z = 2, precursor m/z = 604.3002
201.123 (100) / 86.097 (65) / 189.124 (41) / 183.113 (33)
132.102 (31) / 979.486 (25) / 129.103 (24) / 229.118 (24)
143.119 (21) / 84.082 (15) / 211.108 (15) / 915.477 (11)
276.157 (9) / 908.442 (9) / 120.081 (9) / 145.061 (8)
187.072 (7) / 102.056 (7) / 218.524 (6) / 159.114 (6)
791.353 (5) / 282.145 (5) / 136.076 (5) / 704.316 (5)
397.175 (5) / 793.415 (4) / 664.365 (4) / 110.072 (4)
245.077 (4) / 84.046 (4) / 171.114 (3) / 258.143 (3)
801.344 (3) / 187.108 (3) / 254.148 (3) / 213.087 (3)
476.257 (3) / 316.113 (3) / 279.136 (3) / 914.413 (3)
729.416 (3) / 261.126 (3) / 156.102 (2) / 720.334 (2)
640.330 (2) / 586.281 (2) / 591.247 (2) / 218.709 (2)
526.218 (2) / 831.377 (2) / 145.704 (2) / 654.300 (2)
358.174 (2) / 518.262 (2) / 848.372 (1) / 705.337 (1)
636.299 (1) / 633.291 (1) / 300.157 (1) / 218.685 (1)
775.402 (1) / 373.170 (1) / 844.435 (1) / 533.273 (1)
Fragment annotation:
ion	m/z
y1 +L	132.102
y2 +G	189.124
y3 +S	276.157
y6 +KM(ox)L	664.365
y7 +E	793.415
y8 +D	908.442
y9 +A	979.486
b2 +EV	229.118
b3 +A	300.157
y2-H2O	171.114
y3-H2O	258.143
y5-H2O	518.262
y7-CH4SO	729.416
y7-H2O	775.402
y9-CH4SO	915.477
b2-H2O	211.108
b3-H2O	282.145
b4-H2O	397.175
b5-H2O	526.218
b7-H2O	801.344
a1	102.056
a2	201.123
int SG	145.061
int AD	187.072
int DE	245.077
int M(ox)L	261.126
int ADE	316.113
int DEK	373.170
int KM(ox)LS	476.257
E-H2O immonium	84.046
K-NH3 immonium	84.082
L/I immonium	86.097
Possible peptides:
#1 EVADEKM(ox)LSGL, almost certain, 99%
Formula: C50H86N12O20S; Calculated mass: 1206.5802 Da; Precursor error: +4.7 ppm; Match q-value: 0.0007; Organism: Homo sapiens; Precursor neutral mass: 1206.586 Da; Order taken from the database: E1-V2, K6-L8

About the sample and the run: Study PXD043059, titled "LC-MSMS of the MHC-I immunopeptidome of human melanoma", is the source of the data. The sample under study is from Homo sapiens. The sample: extract: MHC class I immunoprecipitated peptides. Take into account that no protease digestion was applied to these peptides. Run on orbitrap.